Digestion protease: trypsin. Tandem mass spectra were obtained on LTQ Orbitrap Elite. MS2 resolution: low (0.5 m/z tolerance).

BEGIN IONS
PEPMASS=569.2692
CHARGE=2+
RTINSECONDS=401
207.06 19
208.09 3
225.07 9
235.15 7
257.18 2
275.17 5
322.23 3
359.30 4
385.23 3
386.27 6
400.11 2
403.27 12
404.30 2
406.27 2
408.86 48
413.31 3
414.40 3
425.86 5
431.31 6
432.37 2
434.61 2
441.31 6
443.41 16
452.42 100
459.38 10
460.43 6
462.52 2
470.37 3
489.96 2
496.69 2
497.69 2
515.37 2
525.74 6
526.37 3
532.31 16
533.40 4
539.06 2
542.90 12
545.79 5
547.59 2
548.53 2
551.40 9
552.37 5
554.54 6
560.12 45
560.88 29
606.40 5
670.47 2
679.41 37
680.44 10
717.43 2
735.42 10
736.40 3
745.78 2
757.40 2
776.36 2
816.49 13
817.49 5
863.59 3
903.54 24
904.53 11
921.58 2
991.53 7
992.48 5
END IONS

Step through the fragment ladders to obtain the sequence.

From precursor m/z 569.2692 and charge 2+, the neutral mass comes to 1136.524 Da.

Here is the y series, read from the C-terminus and starting from water plus a proton (19.018):
y ion 275.17: +256.15 = tentatively K/Q + K/Q
y ion 403.27: +128.10 = K/Q
y ion 532.31: +129.04 = E
y ion 679.41: +147.10 = F
y ion 816.49: +137.08 = H
y ion 903.54: +87.05 = S
Interval from the last y ion to the full peptide (MH+): 233.99 = possibly A + Y, or F + S, or H + P, or M(+15.99) + S

From the N-terminus, the b series, with one proton (1.007) as its origin:
b2 235.15: +234.14 = possibly A + Y, or F + S, or H + P, or M(+15.99) + S
b3 322.23: +87.08 = S
b4 459.38: +137.15 = H
b5 606.40: +147.02 = F
b6 735.42: +129.02 = E
b7 863.59: +128.17 = K/Q
b ion 991.53: +127.94 = possibly K/Q, or A + G
Interval from the last b ion to the full peptide (MH+ less H2O): 127.99 = K/Q

These singly charged ions give only part of the sequence: [234.14]SHFE(K/Q)[127.94](K/Q).

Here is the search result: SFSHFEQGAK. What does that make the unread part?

234.14 Da is SF, whose residues add up to 234.100.
127.94 Da is GA, whose residues add up to 128.059.
The peptide's calculated mass is 1136.525 Da.

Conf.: confident, 99%
Peak labels: 275.17 [y3] | 403.27 [y4] | 532.31 [y5] | 679.41 [y6] | 816.49 [y7] | 408.86 [y7 2+] | 903.54 [y8] | 452.42 [y8 2+] | 235.15 [b2] | 322.23 [b3] | 459.38 [b4] | 606.40 [b5] | 735.42 [b6] | 863.59 [b7] | 991.53 [b9] | 385.23 [y4-H2O] | 386.27 [y4-NH3] | 515.37 [y5-NH3] | 443.41 [y8-H2O 2+] | 441.31 [b4-H2O] | 207.06 [a2] | 431.31 [a4] | 560.12 [precursor-H2O 2+] | 404.30 [y4 isotope] | 533.40 [y5 isotope] | 680.44 [y6 isotope] | 736.40 [b6 isotope] | 817.49 [y7 isotope] | 904.53 [y8 isotope] | 992.48 [b9 isotope]